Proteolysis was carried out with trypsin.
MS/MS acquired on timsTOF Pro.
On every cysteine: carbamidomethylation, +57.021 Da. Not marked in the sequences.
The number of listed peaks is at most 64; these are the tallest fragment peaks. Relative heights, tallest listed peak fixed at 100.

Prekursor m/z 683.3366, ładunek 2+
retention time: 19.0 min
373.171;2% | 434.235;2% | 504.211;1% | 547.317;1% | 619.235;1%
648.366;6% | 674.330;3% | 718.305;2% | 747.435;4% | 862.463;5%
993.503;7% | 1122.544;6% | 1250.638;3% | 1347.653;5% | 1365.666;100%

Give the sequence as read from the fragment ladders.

Precursor record: m/z 683.3366 | charge 2+ | neutral mass 1364.659 Da.

y ladder, read from the C-terminal end, beginning with water plus a proton (19.018):
y ion 434.235: +415.217 = a gap, left open
y ion 547.317: +113.082 = L/I
y ion 648.366: +101.049 = T
y ion 747.435: +99.069 = V
y ion 862.463: +115.028 = D
y ion 993.503: +131.040 = M
y ion 1122.544: +129.041 = E
y ion 1250.638: +128.094 = K
Delta mass, final y ion to intact peptide (MH+): 115.03 = D

b-ion series, N-terminus onward, starting at 1.007 (a proton):
b ion 373.171: +372.164 = perhaps W + W
b ion 504.211: +131.040 = M
b ion 619.235: +115.024 = D
b ion 718.305: +99.070 = V

These steps get as far as DKEMDVTL[gap 415.217], leaving the gaps open. L is written for L/I.

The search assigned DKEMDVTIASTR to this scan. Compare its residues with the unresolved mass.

ASTR accounts for the 415.217 gap (calc. 415.218).
Total: 1364.661 Da calculated, 1364.659 Da from the precursor.

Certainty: very high, 99%
Explained peaks: 434.24 is y4, 547.32 is y5, 648.37 is y6, 747.44 is y7, 862.46 is y8, 993.50 is y9, 1122.54 is y10, 1250.64 is y11, 373.17 is b3, 504.21 is b4, 619.24 is b5, 718.31 is b6, 674.33 is prec-H2O++, 1365.67 is prec